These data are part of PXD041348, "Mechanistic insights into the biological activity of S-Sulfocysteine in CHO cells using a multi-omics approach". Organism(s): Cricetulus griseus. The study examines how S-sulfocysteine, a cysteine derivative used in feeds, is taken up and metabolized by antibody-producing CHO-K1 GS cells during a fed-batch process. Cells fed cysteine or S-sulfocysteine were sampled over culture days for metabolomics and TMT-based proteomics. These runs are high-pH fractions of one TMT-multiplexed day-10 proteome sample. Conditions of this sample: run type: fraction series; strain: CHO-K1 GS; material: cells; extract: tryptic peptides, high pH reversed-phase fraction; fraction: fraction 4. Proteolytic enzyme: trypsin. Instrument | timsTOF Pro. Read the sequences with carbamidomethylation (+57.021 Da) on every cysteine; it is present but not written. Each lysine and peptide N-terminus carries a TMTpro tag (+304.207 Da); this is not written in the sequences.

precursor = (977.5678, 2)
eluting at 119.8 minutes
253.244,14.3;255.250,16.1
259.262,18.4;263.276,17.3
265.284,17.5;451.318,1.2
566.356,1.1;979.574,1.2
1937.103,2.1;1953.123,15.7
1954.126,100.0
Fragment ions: 451.318 = y1 +K | 566.356 = y2 +D | 979.574 = y6 | 1954.126 = p
Sequence: GLMGAGIAQVSVDK - toss-up, 60% or another sequence or form - toss-up, 40%
Measured neutral mass: 1953.121 Da